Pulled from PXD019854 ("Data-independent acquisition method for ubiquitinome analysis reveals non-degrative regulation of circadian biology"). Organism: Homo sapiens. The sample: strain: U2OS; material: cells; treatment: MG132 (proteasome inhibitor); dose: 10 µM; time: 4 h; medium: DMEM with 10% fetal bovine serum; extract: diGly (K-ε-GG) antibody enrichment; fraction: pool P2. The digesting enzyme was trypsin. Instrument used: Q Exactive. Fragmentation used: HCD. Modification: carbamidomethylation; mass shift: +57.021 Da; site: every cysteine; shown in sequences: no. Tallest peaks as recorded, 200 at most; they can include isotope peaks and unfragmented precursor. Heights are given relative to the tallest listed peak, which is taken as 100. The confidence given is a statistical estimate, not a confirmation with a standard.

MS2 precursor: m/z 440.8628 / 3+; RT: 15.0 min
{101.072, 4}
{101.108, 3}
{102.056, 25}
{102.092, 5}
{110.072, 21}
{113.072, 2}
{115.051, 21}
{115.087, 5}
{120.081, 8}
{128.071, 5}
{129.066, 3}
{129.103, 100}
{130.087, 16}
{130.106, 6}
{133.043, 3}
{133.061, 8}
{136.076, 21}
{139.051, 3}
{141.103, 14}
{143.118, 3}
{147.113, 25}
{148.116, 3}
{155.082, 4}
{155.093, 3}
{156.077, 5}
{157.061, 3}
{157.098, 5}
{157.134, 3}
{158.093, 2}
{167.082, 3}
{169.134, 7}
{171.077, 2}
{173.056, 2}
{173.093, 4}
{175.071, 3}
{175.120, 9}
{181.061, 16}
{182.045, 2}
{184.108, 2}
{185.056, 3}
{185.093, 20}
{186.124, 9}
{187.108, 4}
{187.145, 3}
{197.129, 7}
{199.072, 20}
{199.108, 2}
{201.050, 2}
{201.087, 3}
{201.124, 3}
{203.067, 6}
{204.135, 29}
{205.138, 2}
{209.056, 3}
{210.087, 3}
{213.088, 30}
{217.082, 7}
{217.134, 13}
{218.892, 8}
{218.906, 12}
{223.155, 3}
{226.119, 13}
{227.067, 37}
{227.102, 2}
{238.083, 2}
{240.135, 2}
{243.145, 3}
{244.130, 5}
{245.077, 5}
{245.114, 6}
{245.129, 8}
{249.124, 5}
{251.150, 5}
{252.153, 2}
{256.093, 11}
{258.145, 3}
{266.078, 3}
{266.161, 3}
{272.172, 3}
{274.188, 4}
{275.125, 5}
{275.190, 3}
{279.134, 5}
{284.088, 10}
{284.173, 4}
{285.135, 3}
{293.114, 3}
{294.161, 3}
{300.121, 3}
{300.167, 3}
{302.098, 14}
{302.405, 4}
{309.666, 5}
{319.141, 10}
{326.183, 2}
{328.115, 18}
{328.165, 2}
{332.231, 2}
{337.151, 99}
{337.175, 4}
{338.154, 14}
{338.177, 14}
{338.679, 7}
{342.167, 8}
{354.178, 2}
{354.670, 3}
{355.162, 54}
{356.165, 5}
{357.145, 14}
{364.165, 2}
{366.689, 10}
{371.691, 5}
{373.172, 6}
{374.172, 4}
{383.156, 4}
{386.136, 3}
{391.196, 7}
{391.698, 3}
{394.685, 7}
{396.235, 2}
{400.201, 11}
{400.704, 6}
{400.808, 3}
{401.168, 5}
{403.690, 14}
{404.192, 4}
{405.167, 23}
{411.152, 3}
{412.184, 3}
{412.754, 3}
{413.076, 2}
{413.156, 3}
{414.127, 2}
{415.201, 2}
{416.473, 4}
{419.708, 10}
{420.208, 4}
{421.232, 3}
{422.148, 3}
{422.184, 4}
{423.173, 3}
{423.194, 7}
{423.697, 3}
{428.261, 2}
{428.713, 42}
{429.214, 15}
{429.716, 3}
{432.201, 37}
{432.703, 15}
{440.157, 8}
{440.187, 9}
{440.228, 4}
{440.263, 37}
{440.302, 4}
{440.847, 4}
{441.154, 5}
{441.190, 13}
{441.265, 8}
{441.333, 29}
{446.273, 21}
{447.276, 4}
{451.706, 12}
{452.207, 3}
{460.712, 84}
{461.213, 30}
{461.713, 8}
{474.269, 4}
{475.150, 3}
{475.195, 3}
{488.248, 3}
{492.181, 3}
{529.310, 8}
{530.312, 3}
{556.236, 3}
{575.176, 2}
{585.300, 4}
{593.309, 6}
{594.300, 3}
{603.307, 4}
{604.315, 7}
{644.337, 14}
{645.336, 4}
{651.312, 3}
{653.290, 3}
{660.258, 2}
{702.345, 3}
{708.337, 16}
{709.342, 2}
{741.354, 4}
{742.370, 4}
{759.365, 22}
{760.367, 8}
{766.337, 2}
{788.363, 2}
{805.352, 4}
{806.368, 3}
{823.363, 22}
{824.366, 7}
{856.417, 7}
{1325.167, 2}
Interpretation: EDGVPDDM[+15.9949]K[+114.0429]GK
Certainty: very high
Lower-ranked matches: nothing close
Mods: oxidation on M8 and a diglycine remnant of ubiquitin on K9; Elemental formula: C52H85N15O23S; Share of listed intensity explained: 38%; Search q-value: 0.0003; Residues the ladder does not order: E1-D2
Interpreted peaks:
147.113  y1+
204.135  y2+
446.273  y3+
593.309  y4+
708.337  y5+
354.670  y5++
823.363  y6+
412.184  y6++
460.712  y7++
245.077  b2+
302.098  b3+
401.168  b4+
129.103  y1-H2O+
130.087  y1-NH3+
186.124  y2-H2O+
187.108  y2-NH3+
428.261  y3-H2O+
529.310  y4-CH4SO+
644.337  y5-CH4SO+
759.365  y6-CH4SO+
805.352  y6-H2O+
856.417  y7-CH4SO+
428.713  y7-CH4SO++
451.706  y7-H2O++
227.067  b2-H2O+
284.088  b3-H2O+
383.156  b4-H2O+
102.056  a1+
217.082  a2+
373.172  a4+
328.115  internal PDD
475.150  internal PDDM[+15.9949]
101.108  Imm-K
130.106  y1-H2O+ iso1
148.116  y1+ iso1
205.138  y2+ iso1
429.214  y7-CH4SO++ iso1
429.716  y7-CH4SO++ iso2
447.276  y3+ iso1
452.207  y7-H2O++ iso1
461.213  y7++ iso1
461.713  y7++ iso2
530.312  y4-CH4SO+ iso1
645.336  y5-CH4SO+ iso1
709.342  y5+ iso1
760.367  y6-CH4SO+ iso1
824.366  y6+ iso1